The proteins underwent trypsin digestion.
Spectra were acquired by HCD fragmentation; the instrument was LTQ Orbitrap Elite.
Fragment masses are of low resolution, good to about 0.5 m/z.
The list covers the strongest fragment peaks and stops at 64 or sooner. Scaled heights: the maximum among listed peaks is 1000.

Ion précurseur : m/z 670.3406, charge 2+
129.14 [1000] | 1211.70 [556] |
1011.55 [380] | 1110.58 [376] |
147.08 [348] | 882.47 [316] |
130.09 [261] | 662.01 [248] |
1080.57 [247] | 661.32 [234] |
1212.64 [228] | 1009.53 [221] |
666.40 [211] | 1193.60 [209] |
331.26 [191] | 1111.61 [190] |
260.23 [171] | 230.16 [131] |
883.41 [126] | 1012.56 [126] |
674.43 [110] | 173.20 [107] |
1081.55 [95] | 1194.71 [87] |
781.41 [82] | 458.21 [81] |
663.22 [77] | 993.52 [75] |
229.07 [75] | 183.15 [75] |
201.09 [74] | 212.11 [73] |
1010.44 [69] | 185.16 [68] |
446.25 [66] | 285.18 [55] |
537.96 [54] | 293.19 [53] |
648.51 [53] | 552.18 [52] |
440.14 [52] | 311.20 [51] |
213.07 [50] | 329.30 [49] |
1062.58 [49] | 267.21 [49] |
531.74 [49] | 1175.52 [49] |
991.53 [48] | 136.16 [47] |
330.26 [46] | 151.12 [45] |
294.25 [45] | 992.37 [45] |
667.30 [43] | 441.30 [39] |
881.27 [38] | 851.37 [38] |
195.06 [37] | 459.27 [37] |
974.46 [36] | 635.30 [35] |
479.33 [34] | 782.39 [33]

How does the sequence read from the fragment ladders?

With a charge of 2+, the precursor at m/z 670.3406 amounts to 1338.667 Da as a neutral molecule.

In the y series, reading runs from the C-terminus and begins at water plus a proton (19.018):
y1 147.08: +128.06 = K/Q
y2 260.23: +113.15 = L/I
y3 331.26: +71.03 = A
y4 446.25: +114.99 = D
y6 666.40: +220.15 = tentatively G + Y, order unknown
y7 781.41: +115.01 = D
y8 882.47: +101.06 = T
y9 1011.55: +129.08 = E
y10 1110.58: +99.03 = V
y11 1211.70: +101.12 = T
Last y -> MH+ (whole peptide): 127.97 = K/Q

b series, N-terminal residue first, counted from a proton (1.007):
b2 230.16: +229.15 = tentatively D + N, or K/Q + T, order unknown
b3 329.30: +99.14 = V
b4 458.21: +128.91 = E
b6 674.43: +216.22 = tentatively C + L/I, or D + T, or E + S, order unknown
b? 1009.53: +335.10 = an open gap
b? 1080.57: +71.04 = A
b? 1193.60: +113.03 = L/I
Final b -> MH+ less water: 128.06 = K/Q

Combined: (K/Q)TVETD[gap 220.15]DAL(K/Q). These steps give only the mass of each gap. Mass does not tell L from I, so L stands for either.

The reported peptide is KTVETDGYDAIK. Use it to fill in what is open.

220.15 Da is GY, whose residues add up to 220.085.
Its calculated mass is 1338.667 Da, and the precursor gives 1338.667.

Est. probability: 99%
Peak labels: 129.14: y1-H2O+ | 1211.70: y11+ | 1011.55: y9+ | 1110.58: y10+ | 147.08: y1+ | 882.47: y8+ | 1080.57: b10+ | 661.32: precursor-H2O++ | 1212.64: y11+ M+1 | 1009.53: b9+ | 666.40: y6+ | 1193.60: b11+ | 331.26: y3+ | 1111.61: y10+ M+1 | 260.23: y2+ | 230.16: b2+ | 883.41: y8+ M+1 | 1012.56: y9+ M+1 | 674.43: b6+ | 1081.55: b10+ M+1 | 1194.71: b11+ M+1 | 781.41: y7+ | 458.21: b4+ | 993.52: y9-H2O+ | 212.11: b2-H2O+ | 1010.44: b9+ M+1 | 446.25: y4+ | 648.51: y6-H2O+ | 311.20: b3-H2O+ | 329.30: b3+ | 1062.58: b10-H2O+ | 1175.52: b11-H2O+ | 991.53: b9-H2O+ | 136.16: immonium Y | 667.30: y6+ M+1 | 782.39: y7+ M+1